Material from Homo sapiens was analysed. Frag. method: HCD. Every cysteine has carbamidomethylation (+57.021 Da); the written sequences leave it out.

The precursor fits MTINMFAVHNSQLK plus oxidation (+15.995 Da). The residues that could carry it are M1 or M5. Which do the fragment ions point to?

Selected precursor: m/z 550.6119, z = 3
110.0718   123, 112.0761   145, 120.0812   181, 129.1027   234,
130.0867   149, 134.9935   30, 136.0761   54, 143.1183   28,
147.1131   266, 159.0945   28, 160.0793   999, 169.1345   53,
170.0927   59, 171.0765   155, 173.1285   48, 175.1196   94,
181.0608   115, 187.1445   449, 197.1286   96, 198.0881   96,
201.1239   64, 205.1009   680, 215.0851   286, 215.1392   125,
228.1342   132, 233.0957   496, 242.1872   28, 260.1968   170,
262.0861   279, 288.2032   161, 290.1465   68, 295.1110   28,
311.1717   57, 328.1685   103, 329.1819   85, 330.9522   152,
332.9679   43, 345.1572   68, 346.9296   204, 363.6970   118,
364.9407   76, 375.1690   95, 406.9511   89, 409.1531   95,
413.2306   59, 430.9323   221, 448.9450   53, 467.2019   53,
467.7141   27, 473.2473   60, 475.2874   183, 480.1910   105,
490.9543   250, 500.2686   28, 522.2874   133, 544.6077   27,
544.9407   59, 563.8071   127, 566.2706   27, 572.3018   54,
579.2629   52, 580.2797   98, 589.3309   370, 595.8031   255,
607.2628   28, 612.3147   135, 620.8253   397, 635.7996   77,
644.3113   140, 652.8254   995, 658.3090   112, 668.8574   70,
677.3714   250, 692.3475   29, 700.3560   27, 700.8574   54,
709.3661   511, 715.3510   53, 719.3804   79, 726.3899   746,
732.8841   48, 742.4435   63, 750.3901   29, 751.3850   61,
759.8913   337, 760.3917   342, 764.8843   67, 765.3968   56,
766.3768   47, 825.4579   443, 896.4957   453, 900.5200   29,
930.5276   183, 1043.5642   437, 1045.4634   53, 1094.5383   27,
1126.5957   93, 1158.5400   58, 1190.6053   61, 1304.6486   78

Ion(s) b2 at 233.0957, y11 2+ at 652.8254 and y13 2+ at 759.8913: match for M5, no match for M1. Assigned site M5: MTINM(+15.99)FAVHNSQLK.

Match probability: 99%
Labelled peaks: H immonium (110.07); F immonium (120.08); y1-H2O (129.10); y1-NH3 (130.09); y1 (147.11); internal TI-CO (187.14); internal TI-H2O (197.13); a2 (205.10); b2-H2O (215.09); internal TI (215.14); internal IN (228.13); b2 (233.10); y2-H2O (242.19); y2 (260.20); internal NM(+15.99) (262.09); internal M(+15.99)F (295.11); internal TIN-H2O (311.17); b3-H2O (328.17); internal TIN (329.18); y6 2+ (363.70); internal INM(+15.99) (375.17); internal NM(+15.99)F (409.15); y7 2+ (413.23); internal HNSQ (467.20); y12 3+ (473.25); y4 (475.29); internal NM(+15.99)FA (480.19); y9 2+ (522.29); parent-H2O 3+ (544.61); y10-CH4SO 2+ (563.81); y5-NH3 (572.30); b10-H2O 2+ (579.26); y5 (589.33); y10 2+ (595.80); b5 (607.26); y11-CH4SO 2+ (620.83); y11-NH3 2+ (644.31); y11 2+ (652.83); y12-CH4SO 2+ (677.37); y12-H2O 2+ (700.36); y12-NH3 2+ (700.86); y12 2+ (709.37); y6 (726.39); y13-NH3 2+ (751.39); y13 2+ (759.89); y13 2+ isotope (760.39); y7 (825.46); y8 (896.50); y9 (1043.56); y10-CH4SO (1126.60); y10 (1190.61); y11 (1304.65)